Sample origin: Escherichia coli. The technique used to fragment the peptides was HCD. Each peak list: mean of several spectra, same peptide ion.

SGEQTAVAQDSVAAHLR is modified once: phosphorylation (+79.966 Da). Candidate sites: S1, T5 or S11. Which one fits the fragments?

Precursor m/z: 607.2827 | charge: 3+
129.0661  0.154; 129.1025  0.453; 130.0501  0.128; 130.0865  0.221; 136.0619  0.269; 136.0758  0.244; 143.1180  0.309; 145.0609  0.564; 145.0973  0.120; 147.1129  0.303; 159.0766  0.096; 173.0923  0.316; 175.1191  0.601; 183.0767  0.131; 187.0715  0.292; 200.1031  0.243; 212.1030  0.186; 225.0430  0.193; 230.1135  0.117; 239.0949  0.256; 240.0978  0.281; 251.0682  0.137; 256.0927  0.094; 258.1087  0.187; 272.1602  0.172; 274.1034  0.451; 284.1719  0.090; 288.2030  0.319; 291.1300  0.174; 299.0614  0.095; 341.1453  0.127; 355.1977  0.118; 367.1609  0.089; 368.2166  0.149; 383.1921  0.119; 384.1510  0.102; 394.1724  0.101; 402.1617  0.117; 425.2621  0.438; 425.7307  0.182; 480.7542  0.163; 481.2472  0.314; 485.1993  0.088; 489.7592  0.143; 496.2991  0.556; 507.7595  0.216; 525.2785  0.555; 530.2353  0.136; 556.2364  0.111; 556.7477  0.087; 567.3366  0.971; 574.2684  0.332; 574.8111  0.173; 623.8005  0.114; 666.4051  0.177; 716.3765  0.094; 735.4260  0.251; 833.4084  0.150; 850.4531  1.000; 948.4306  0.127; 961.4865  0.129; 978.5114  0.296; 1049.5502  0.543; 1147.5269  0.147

ion(s): y7 at 833.4084, y8 at 948.4306 and y10 at 1147.5269 | fits: S11 | does not fit: T5. A modification at S11 accounts for b2 at 145.0609, b3 at 274.1034 and y7 at 833.4084, whereas one at S1 does not. Position of the modification: S11. Written out: SGEQTAVAQDS[+79.9663]VAAHLR.

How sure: 0.99
Marked peaks:
y8-98	850.45
y5	567.34
y1	175.12
b2	145.06
y4	496.30
y10-98(2+)	525.28
y10-98	1049.55
b3	274.10
y3	425.26
y2	288.20
TA internal	173.09
y9-98	978.51
GE internal	187.07
EQ-18 internal	240.10
y7-98	735.43
AQ internal	200.10
EQ internal	258.11
QT-18 internal	212.10
y8-98(2+)	425.73
y6	666.41
y11-98(2+)	574.81
TAV internal	272.16
y7	833.41
y7-98(2+)	368.22
y10	1147.53
y9-98(2+)	489.76
y9-17(2+)	530.24
y8	948.43
TA-28 internal	145.10
QT internal	230.11
b4	402.16
y11(2+)	623.80
b6-18	556.24
b4-18	384.15
GE-28 internal	159.08
b3-18	256.09
y5(2+)	284.17
b5-18	485.20